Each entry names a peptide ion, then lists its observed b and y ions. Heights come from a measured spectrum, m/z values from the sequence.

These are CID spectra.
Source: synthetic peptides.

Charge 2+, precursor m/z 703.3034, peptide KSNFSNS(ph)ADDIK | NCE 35
216.1343|20 (b2)
260.1969|759 (y2)
330.1772|30 (b3)
375.2238|260 (y3)
477.2456|110 (b4)
490.2508|100 (y4)
516.1951|20 (b9^2+)
561.2878|260 (y5)
564.2776|80 (b5)
573.7086|20 (b10^2+)
595.7399|40 (y10^2+)
630.2506|120 (b11^2+)
639.2559|110 (y11^2+)
678.3206|60 (b6)
728.2863|50 (y6)
842.3292|40 (y7)
845.3189|10 (b7)
916.3560|50 (b8)
929.3612|200 (y8)
1031.3829|310 (b9)
1076.4296|100 (y9)
1146.4099|999 (b10)
1190.4725|80 (y10)
1259.4940|320 (b11)
1277.5045|180 (y11)

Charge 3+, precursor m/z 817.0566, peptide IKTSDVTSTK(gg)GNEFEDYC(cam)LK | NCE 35
242.1863|90 (b2)
260.1969|40 (y2)
343.2340|40 (b3)
373.2082|20 (b7^2+)
414.1838|40 (y6^2+)
416.7242|20 (b8^2+)
420.2275|200 (y3)
430.2660|30 (b4)
487.7180|30 (y7^2+)
545.2930|180 (b5)
552.2393|30 (y8^2+)
583.2908|589 (y4)
588.3170|120 (b10^2+)
609.2608|40 (y9^2+)
616.8277|70 (b11^2+)
637.7715|40 (y10^2+)
644.3614|310 (b6)
673.8492|100 (b12^2+)
698.3178|370 (y5)
738.3704|370 (b13^2+)
745.4091|290 (b7)
758.8405|300 (y11^2+)
809.3643|70 (y12^2+)
827.3604|370 (y6)
832.4411|140 (b8)
852.8803|260 (y13^2+)
876.4260|130 (b15^2+)
903.4042|649 (y14^2+)
933.4888|270 (b9)
952.9384|370 (y15^2+)
974.4288|859 (y7)
1010.4518|150 (y16^2+)
1015.4711|110 (b17^2+)
1053.9679|430 (y17^2+)
1095.4865|509 (b18^2+)
1103.4714|260 (y8)
1104.4917|999 (y18^2+)
1152.0284|170 (b19^2+)
1168.5392|70 (y19^2+)
1175.6266|70 (b10)
1217.5143|180 (y9)
1232.6481|40 (b11)
1274.5358|480 (y10)
1346.6910|10 (b12)
1516.6737|40 (y11)
1617.7213|20 (y12)
1704.7534|30 (y13)

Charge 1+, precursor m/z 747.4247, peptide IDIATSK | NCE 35
229.1183|20 (b2)
234.1448|40 (y2)
335.1925|180 (y3)
342.2024|30 (b3)
406.2296|130 (y4)
413.2395|40 (b4)
514.2871|60 (b5)
519.3137|999 (y5)
601.3192|40 (b6)
634.3406|30 (y6)